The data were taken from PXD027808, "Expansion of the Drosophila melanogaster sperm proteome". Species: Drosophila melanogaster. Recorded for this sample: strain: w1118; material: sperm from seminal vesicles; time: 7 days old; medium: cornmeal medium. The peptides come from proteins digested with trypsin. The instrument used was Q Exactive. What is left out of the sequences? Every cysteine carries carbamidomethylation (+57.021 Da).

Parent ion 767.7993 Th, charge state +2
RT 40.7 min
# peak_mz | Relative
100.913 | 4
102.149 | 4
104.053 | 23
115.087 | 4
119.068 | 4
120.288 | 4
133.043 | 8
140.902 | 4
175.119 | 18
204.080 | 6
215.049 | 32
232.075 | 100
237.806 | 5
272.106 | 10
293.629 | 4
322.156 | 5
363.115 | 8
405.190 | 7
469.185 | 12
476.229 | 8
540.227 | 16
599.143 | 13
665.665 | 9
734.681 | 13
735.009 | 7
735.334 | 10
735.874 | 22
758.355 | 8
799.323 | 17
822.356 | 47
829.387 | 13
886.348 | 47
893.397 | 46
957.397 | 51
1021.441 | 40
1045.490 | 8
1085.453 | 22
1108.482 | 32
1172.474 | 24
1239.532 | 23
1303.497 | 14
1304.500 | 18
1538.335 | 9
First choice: ACMSGAASCVAM(ox)M(ox)R
Est. probability: 0.99
PTMs: oxidation on M12 and oxidation on M13 | Formula: C56H99N19O21S5 | Calculated mass: 1533.5866 Da | Mass error: -1.7 ppm | Bond coverage: 10 of 13 | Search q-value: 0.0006 | Protein match: Cytosol aminopeptidase (S-Lap4, Q95R35) | Precursor neutral mass: 1533.584 Da | Order not shown by the fragments: A1-C2, G5-A6, C9-V10
Annotation: y1 = 175.119, y2 = 322.156, y3 = 469.185, y4 = 540.227, y6 = 799.323, y7 = 886.348, y8 = 957.397, y10 = 1085.453, y11 = 1172.474, b2 = 232.075, b3 = 363.115, y3-CH4SO = 405.190, y4-CH4SO = 476.229, y7-CH4SO = 822.356, y8-CH4SO = 893.397, y11-CH4SO = 1108.482, y12-CH4SO = 1239.532, a2 = 204.080, immonium M = 104.053, immonium C(cam) = 133.043